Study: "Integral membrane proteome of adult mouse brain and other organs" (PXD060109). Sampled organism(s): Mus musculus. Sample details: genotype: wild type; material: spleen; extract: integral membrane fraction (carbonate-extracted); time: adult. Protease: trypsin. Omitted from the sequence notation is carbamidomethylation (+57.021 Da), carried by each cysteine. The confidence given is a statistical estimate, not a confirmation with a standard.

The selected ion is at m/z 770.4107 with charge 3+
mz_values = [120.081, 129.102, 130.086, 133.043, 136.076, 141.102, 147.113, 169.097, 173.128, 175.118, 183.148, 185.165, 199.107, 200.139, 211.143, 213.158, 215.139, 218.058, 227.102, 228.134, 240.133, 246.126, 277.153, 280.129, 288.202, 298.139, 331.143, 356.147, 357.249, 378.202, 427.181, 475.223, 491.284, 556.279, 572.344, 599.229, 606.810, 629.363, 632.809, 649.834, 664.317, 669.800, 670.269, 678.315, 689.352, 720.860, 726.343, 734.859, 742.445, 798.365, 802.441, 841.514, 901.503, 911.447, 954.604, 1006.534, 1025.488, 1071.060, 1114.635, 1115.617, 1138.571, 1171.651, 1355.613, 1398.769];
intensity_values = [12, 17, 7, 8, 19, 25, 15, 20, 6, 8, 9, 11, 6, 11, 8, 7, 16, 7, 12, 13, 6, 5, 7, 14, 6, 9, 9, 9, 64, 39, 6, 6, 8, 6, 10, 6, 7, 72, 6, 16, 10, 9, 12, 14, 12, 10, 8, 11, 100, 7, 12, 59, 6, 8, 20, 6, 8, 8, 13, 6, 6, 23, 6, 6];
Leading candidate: APEENEKINLGCLVIGSQPLK - high, 99%
Modified residues: only the fixed ones
Elemental formula: C100H169N27O33S
Monoisotopic mass: 2308.2097 Da
Precursor error: +0.3 ppm
Explained intensity: 76%
Bonds covered: 16 of 20
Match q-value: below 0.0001
Neutral mass: 2308.210 Da
Fragment matches:
129.102  y1-H2O
130.086  y1-NH3
133.043  immonium C(cam)
141.102  a2
147.113  y1
169.097  b2
183.148  internal PL-CO
185.165  internal LV-CO
199.107  internal PE-CO
200.139  internal IN-CO
211.143  internal PL
213.158  internal LV
218.058  internal GC
227.102  internal PE
228.134  internal IN
280.129  b3-H2O
298.139  b3
331.143  internal LGC
356.147  internal PEE
357.249  y3
427.181  b4
572.344  y5
599.229  internal PEENE
629.363  y6
669.800  b12-NH3^2
670.269  b6
678.315  b12^2
726.343  b13-NH3^2
734.859  b13^2
742.445  y7
798.365  b7
841.514  y8
911.447  b8
954.604  y9
1006.534  y18^2
1025.488  b9
1071.060  y19^2
1114.635  y10
1138.571  b10
1171.651  y11
1355.613  b12
1398.769  y13